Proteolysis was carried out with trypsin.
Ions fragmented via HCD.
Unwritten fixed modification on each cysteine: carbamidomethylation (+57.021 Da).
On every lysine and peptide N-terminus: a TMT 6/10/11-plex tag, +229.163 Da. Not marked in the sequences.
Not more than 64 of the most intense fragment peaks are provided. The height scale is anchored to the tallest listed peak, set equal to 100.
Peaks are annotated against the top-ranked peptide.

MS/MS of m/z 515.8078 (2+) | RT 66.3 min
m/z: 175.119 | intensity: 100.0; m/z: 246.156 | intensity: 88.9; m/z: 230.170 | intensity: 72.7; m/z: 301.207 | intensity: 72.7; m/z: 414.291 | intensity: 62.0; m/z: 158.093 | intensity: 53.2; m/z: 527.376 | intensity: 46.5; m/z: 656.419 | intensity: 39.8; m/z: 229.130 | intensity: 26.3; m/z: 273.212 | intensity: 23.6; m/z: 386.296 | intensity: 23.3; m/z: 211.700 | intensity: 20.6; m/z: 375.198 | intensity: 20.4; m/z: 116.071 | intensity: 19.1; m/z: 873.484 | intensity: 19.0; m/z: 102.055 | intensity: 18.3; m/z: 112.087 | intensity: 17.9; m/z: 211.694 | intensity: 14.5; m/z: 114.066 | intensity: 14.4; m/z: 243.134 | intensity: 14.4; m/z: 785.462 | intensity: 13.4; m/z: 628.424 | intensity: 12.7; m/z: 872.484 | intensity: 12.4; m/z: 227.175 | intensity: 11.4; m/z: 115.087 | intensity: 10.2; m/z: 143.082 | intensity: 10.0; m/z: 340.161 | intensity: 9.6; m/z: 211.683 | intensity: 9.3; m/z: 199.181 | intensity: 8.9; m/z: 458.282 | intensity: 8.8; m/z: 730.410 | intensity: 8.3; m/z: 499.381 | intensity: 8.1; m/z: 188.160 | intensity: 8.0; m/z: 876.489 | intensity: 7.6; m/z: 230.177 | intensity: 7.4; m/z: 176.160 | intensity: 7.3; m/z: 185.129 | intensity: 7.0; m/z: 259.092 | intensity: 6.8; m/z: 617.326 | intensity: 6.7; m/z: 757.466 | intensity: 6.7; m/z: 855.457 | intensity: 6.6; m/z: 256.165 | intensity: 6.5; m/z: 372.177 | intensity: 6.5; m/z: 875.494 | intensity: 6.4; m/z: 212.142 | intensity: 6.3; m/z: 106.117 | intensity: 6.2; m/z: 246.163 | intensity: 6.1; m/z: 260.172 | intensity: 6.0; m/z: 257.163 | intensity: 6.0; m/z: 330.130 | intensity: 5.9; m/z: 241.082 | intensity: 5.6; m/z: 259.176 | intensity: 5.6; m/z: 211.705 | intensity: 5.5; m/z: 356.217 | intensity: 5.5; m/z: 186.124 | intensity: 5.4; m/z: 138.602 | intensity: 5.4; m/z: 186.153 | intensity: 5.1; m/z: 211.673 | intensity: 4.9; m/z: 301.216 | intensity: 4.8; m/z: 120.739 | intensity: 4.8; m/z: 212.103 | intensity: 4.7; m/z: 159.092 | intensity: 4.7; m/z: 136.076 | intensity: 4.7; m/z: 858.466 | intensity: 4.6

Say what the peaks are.
* 175.119 = y1 +R
* 246.156 = y2 +A
* 375.198 = y3 +E
* 617.326 = y5 +LE
* 730.410 = y6 +I
* 301.207 = b1 +A
* 414.291 = b2 +I
* 527.376 = b3 +L
* 656.419 = b4 +E
* 785.462 = b5 +E
* 158.093 = y1-NH3
* 229.130 = y2-NH3
* 273.212 = a1
* 386.296 = a2
* 499.381 = a3
* 628.424 = a4
* 757.466 = a5
* 199.181 = IL-CO internal
* 227.175 = IL internal
* 241.082 = EE-H2O internal
* 243.134 = LE internal
* 259.092 = EE internal
* 330.130 = EEA internal
* 356.217 = ILE internal
* 372.177 = LEE internal
* 102.055 = E immonium
* 112.087 = R-NH3 immonium
* 230.170 = cleaved tag

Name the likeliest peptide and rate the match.
AILEEAR
Confidence: 99%